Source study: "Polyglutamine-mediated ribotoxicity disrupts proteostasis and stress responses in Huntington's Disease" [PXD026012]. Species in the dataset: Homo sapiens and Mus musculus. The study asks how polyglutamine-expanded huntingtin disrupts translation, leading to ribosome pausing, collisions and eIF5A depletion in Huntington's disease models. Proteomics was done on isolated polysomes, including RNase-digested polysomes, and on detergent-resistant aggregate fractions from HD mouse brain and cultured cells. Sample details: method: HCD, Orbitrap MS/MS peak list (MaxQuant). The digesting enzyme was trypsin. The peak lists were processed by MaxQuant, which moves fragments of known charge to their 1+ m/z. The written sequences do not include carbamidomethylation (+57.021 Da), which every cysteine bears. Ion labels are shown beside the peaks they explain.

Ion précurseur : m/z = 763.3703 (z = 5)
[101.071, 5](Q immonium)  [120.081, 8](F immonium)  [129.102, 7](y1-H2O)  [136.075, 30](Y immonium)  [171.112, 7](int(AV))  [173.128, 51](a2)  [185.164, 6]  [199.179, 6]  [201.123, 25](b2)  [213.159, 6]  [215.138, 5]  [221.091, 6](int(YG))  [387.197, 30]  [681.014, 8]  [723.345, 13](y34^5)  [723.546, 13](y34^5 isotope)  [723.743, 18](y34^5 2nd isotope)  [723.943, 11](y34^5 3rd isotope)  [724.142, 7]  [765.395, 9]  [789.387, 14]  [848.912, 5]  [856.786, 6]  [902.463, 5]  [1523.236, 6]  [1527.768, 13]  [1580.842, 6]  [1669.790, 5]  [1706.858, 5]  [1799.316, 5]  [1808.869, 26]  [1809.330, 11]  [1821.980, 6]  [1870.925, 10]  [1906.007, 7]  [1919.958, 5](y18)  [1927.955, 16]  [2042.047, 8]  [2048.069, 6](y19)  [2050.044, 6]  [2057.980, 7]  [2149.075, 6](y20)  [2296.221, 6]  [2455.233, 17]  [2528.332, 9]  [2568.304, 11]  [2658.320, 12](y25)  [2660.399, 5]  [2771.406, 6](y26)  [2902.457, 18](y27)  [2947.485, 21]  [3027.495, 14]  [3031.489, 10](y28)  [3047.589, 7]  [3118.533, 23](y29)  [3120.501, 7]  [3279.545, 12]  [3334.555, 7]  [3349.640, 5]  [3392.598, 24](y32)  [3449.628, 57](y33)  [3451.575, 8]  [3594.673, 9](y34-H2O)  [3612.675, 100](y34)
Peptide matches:
1) TVYGGGCSEMLMAHAVTQLANRTPGKEAVAMESFAK	0.90
Formula: C162H262N46O52S4; Monoisotopic mass: 3811.8154 Da; Matched intensity: 56%; Bond coverage: 11 of 35; Species: Mus musculus; Precursor neutral mass: 3811.815 Da; Order not shown by the fragments: T1-V2, G5-C7, M12-V16, L19-K36